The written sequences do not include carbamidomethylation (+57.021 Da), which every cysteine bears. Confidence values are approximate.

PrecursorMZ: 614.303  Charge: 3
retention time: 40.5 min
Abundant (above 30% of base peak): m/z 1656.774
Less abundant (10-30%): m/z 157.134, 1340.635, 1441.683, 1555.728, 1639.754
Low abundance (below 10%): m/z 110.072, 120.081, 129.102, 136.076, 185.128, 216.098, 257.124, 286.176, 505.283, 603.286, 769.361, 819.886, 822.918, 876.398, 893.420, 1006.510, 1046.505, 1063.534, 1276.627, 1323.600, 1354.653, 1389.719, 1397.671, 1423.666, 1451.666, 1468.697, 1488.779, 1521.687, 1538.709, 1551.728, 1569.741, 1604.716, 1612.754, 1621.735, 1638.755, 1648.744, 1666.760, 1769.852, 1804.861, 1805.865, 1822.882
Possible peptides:
1. AITNTNYGICLDSRRS (99%)
Modified residues: only the fixed ones
Molecular formula: C75H125N25O27S
Explained intensity: 84%
Bonds covered: 9 of 15
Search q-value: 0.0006
Source protein: Colipase (Clps, Q9CQC2)
Protein's organism: Mus musculus
Fragment matches: imm Y (136.08); a2 (157.13); b2 (185.13); int. TN (216.10); b3 (286.18); y4 (505.28); y5-NH3 (603.29); y13-H2O++ (769.36); y14-H2O++ (819.89); y7-NH3 (876.40); y7 (893.42); y8 (1006.51); y9-NH3 (1046.51); y9 (1063.53); y11-NH3 (1323.60); y11 (1340.64); y12 (1441.68); y13-NH3 (1538.71); y13 (1555.73); y14-H2O (1638.76); y14-NH3 (1639.75); y14 (1656.77); y15 (1769.85)

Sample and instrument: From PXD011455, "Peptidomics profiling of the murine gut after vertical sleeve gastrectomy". Sample: Mus musculus. No protease digestion was performed before the peptides were measured. Instrument: Q Exactive.